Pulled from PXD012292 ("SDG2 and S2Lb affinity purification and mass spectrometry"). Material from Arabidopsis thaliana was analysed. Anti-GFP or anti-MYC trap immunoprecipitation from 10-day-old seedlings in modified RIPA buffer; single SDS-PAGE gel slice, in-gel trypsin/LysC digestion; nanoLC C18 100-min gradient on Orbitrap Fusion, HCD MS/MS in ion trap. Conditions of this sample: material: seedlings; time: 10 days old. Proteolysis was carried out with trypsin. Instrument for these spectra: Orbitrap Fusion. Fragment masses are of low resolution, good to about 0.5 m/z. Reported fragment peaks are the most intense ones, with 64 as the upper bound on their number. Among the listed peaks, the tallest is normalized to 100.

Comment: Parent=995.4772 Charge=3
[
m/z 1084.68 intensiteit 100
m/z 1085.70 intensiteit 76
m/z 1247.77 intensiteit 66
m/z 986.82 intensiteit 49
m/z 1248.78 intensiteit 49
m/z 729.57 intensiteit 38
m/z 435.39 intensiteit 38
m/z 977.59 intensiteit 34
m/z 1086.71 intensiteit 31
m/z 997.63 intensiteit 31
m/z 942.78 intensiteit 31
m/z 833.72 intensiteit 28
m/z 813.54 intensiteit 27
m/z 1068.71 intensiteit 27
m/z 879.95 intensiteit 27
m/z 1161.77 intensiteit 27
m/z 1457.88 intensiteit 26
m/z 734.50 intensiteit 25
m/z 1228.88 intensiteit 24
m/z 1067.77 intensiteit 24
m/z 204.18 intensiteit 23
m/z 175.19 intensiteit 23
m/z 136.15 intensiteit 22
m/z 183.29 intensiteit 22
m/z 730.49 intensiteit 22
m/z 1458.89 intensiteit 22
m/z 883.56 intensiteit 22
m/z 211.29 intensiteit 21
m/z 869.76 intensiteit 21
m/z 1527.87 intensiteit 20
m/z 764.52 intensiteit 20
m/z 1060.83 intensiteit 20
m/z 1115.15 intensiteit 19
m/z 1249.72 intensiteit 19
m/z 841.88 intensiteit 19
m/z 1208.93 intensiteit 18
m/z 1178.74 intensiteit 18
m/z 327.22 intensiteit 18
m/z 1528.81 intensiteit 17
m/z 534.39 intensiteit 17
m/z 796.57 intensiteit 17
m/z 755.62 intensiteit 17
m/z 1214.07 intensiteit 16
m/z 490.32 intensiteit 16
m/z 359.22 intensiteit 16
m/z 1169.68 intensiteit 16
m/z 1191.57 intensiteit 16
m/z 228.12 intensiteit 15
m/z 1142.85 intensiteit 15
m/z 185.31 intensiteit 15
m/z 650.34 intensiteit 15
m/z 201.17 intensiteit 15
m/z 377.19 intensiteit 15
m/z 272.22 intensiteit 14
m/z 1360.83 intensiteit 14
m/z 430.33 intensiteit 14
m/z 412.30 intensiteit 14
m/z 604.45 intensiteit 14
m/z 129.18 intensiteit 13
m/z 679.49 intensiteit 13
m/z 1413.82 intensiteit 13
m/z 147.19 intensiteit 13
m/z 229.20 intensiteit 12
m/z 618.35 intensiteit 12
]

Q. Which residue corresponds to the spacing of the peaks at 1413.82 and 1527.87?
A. Gap 114.05: asparagine (N), residue mass 114.04.

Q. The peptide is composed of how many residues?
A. Length: 25 residues.

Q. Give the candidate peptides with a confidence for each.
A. AVRPFYTMTC[+57.0215]ADNPLYSNSFDVFIR
ID confidence: firm

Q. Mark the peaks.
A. 1084.68 = y9 | 1085.70 = y9 M+1 | 1247.77 = y10 | 1248.78 = y10 M+1 | 729.57 = y12²⁺ | 435.39 = y3 | 997.63 = y8 | 1457.88 = y12 | 734.50 = b6 | 175.19 = y1 | 136.15 = imm(Y) | 1458.89 = y12 M+1 | 883.56 = y7 | 869.76 = b15²⁺ | 1527.87 = b13 | 764.52 = b13²⁺ | 327.22 = b3 | 1528.81 = b13 M+1 | 534.39 = y4 or b9²⁺ | 796.57 = y6 | 755.62 = b13-H2O²⁺ | 1360.83 = y11 | 1413.82 = b12

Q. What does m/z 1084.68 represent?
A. At m/z 1084.68 the ion is y9, which denotes the last 9 residues (SNSFDVFIR), charge 1+.

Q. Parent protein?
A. Aspartate--tRNA ligase 2, cytoplasmic (IBI1, Q9M084), residues 454 to 478 (shared; other genes: 1).